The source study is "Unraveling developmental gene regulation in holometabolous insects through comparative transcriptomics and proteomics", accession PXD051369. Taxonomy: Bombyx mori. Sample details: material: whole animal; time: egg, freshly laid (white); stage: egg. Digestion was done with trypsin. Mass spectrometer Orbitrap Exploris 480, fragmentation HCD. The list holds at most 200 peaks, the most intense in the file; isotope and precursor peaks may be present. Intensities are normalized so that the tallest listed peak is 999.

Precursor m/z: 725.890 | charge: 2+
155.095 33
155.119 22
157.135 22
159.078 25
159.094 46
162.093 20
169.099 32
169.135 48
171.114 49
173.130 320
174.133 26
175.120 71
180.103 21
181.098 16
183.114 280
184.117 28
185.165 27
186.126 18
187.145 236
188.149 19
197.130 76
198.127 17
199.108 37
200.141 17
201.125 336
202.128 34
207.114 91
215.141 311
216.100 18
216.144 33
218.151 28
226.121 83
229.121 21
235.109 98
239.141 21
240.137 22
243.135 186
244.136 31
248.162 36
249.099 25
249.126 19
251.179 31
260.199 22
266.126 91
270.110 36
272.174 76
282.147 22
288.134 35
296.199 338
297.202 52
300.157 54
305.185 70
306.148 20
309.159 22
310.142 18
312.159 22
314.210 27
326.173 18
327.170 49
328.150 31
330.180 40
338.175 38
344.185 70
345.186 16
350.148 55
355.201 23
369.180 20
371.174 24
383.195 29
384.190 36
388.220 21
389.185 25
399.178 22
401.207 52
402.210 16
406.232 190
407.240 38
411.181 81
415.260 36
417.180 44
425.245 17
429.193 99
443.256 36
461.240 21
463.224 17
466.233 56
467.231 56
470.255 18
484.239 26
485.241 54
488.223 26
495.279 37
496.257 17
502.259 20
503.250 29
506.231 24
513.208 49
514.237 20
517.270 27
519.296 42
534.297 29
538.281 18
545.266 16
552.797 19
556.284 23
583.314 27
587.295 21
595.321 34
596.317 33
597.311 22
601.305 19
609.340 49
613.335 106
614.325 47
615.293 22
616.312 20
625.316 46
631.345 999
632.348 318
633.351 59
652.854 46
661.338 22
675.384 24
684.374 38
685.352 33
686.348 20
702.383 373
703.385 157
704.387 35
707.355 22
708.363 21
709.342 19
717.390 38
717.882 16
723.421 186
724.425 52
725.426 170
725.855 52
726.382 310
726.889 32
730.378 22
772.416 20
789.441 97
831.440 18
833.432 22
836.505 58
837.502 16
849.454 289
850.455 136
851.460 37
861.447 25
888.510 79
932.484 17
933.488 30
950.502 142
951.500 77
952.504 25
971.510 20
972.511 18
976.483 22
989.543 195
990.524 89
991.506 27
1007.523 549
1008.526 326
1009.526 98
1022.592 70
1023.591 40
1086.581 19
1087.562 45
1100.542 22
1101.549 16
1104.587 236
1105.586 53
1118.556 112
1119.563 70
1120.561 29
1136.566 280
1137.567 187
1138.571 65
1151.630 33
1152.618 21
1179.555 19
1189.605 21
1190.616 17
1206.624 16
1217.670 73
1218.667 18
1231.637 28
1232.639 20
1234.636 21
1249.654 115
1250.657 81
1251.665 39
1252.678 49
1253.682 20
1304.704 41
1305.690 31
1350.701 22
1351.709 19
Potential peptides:
#1 VTLEGTFAPQTGTK with an M+1 precursor (90%)
Molecular formula: C64H104N16O22
Cleavages seen: 12 of 13
Order taken from the database: T13-K14
Ion assignments:
m/z 159.078: internal GT
m/z 169.099: internal AP
m/z 173.130: a2
m/z 174.133: a2 iso1
m/z 183.114: b2-18
m/z 184.117: b2-18 iso1
m/z 187.145: internal TL-28
m/z 188.149: internal TL-28 iso1
m/z 197.130: internal TL-18
m/z 198.127: internal PQ-28
m/z 201.125: b2
m/z 202.128: b2 iso1
m/z 215.141: internal TL
m/z 216.144: internal TL iso1
m/z 226.121: internal PQ
m/z 243.135: internal LE
m/z 244.136: internal LE iso1
m/z 248.162: y2
m/z 249.126: internal TF
m/z 282.147: internal LEG-18
m/z 288.134: internal GTF-18
m/z 296.199: b3-18
m/z 297.202: b3-18 iso1
m/z 300.157: internal LEG
m/z 305.185: y3
m/z 306.148: internal GTF
m/z 309.159: internal PQT-18
m/z 314.210: b3
m/z 326.173: internal TLE-18
m/z 327.170: internal PQT
m/z 344.185: internal TLE
m/z 345.186: internal TLE iso1
m/z 384.190: internal PQTG
m/z 388.220: y4-18
m/z 401.207: internal TLEG
m/z 402.210: internal TLEG iso1
m/z 406.232: y4
m/z 415.260: a4
m/z 425.245: b4-18
m/z 443.256: b4
m/z 485.241: internal PQTGT
m/z 517.270: y5-17
m/z 534.297: y5
m/z 583.314: b6-18
m/z 613.335: y6-18
m/z 614.325: y6-17
m/z 631.345: y6
m/z 632.348: y6 iso1
m/z 633.351: y6 iso2
m/z 684.374: y7-18
m/z 685.352: y7-17
m/z 702.383: y7
m/z 703.385: y7 iso1
m/z 704.387: y7 iso2
m/z 730.378: b7-18
m/z 831.440: y8-18
m/z 849.454: y8
m/z 850.455: y8 iso1
m/z 851.460: y8 iso2
m/z 932.484: y9-18
m/z 933.488: y9-18 iso1
m/z 950.502: y9
m/z 951.500: y9 iso1
m/z 952.504: y9 iso2
m/z 1007.523: y10
m/z 1008.526: y10 iso1
m/z 1009.526: y10 iso2
m/z 1118.556: y11-18
m/z 1119.563: y11-18 iso1
m/z 1120.561: y11-18 iso2
m/z 1136.566: y11
m/z 1137.567: y11 iso1
m/z 1138.571: y11 iso2
m/z 1231.637: y12-18
m/z 1232.639: y12-18 iso1
m/z 1249.654: y12
m/z 1250.657: y12 iso1
m/z 1251.665: y12 iso2
m/z 1252.678: y12 iso3
m/z 1350.701: y13
m/z 1351.709: y13 iso1